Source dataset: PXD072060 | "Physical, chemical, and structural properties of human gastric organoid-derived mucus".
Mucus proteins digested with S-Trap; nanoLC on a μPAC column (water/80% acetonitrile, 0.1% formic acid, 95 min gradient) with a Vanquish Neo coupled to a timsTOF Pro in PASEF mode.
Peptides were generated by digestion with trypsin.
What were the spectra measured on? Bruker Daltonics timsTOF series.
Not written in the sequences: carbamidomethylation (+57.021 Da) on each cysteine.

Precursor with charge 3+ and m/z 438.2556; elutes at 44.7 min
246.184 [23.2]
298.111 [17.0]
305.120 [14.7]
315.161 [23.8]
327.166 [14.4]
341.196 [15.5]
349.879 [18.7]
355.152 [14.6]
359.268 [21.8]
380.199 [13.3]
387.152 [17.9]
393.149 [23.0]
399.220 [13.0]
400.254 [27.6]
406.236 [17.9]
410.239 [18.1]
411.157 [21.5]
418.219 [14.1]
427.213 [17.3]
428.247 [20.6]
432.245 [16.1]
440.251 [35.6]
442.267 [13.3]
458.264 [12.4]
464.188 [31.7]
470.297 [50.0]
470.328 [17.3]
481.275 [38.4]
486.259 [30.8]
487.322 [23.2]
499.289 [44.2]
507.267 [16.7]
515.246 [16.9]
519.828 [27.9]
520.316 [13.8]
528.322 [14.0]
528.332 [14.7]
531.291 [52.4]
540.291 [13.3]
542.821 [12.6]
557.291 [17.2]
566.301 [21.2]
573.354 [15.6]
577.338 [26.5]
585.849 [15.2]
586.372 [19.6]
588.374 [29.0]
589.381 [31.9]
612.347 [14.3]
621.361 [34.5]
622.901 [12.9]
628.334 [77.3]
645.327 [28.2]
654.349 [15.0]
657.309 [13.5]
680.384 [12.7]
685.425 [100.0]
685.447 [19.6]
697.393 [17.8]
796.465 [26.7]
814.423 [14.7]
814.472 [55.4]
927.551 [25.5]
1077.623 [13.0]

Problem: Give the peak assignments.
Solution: 246.184 [y2 +VK]; 359.268 [y3 +I]; 487.322 [y4 +Q]; 588.374 [y5 +T]; 685.425 [y6 +P]; 814.472 [y7 +E]; 927.551 [y8 +L]; 528.322 [y9²⁺ +K]; 585.849 [y10²⁺ +D]; 621.361 [y11²⁺ +A]; 499.289 [b5]; 628.334 [b6 +E]; 470.297 [y4-NH3]; 796.465 [y7-H2O]; 399.220 [y7-NH3²⁺]; 577.338 [y10-NH3²⁺]; 612.347 [y11-H2O²⁺]; 481.275 [b5-H2O]; 432.245 [p-H2O³⁺]; 327.166 [int(PTQ)]; 440.251 [int(PTQI)]; 442.267 [int(TQIV)]; 486.259 [int(DKLE)]

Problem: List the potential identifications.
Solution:
1. AADKLEPTQIVK [99%]

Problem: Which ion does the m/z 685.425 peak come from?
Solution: Assignment for m/z 685.425: y6, i.e. the last 6 residues (PTQIVK), charge 1+.

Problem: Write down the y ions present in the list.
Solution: y2, y3, y4, y5, y6, y7, y8, y9, y10 and y11.

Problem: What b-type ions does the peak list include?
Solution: b5 and b6.